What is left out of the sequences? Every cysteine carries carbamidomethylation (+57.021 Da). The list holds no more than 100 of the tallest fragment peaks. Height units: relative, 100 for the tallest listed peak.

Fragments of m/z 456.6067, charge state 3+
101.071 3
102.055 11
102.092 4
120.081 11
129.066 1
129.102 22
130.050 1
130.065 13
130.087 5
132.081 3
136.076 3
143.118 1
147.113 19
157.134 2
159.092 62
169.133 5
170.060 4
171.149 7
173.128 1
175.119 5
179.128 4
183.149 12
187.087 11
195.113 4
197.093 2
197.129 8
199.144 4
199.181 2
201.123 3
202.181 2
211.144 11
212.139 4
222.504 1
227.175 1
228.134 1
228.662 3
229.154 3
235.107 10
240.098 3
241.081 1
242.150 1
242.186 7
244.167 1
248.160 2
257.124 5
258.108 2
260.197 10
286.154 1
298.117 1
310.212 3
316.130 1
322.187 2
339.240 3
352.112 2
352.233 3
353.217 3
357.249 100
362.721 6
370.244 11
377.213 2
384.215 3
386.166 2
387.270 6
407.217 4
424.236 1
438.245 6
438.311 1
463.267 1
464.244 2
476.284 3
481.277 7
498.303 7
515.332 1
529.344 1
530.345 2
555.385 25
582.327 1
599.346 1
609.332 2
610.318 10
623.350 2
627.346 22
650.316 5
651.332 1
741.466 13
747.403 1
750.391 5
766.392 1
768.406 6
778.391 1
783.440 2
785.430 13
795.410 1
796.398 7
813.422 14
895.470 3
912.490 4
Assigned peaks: 147.113 y(1) +K; 260.197 y(2) +L; 357.249 y(3) +P; 179.128 y(3) 2+; 228.662 y(4) 2+ +V; 555.385 y(5) +V; 741.466 y(6) +W; 242.186 b(2) +KL; 370.244 b(3) +Q; 498.303 b(4) +Q; 627.346 b(5) +E; 813.422 b(6) +W; 407.217 b(6) 2+; 912.490 b(7) +V; 129.102 y(1)-H2O; 130.087 y(1)-NH3; 339.240 y(3)-H2O; 362.721 y(6)-NH3 2+; 352.233 b(3)-H2O; 353.217 b(3)-NH3; 481.277 b(4)-NH3; 609.332 b(5)-H2O; 610.318 b(5)-NH3; 795.410 b(6)-H2O; 796.398 b(6)-NH3; 895.470 b(7)-NH3; 785.430 a(6); 169.133 internal VP-CO; 171.149 internal VV-CO; 183.149 internal PL-CO; 197.129 internal VP; 199.144 internal VV; 211.144 internal PL; 240.098 internal QE-H2O; 242.150 internal LQ; 257.124 internal QQ; 258.108 internal QE; 286.154 internal WV; 298.117 internal EW-H2O; 310.212 internal VPL; 316.130 internal EW; 386.166 internal QQE; 101.071 imm(Q); 102.055 imm(E); 159.092 imm(W)
Putative peptide: KLQQEWVVPLK
Confidence in the match: 99%
Chemical formula: C65H106N16O16
Monoisotopic mass: 1366.7973 Da
Precursor error: +0.7 ppm
Matched intensity: 75%

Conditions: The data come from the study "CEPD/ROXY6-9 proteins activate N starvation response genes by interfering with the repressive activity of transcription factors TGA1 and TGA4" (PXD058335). The sample was prepared from Arabidopsis thaliana. Sample details: strain: Col-0; material: root; treatment: biotin 150 µM, 1 h; extract: streptavidin pull-down of biotinylated proteins. Enzyme: trypsin. Instrument: Q Exactive HF. The software merged each recognised isotope cluster into one peak at charge 1.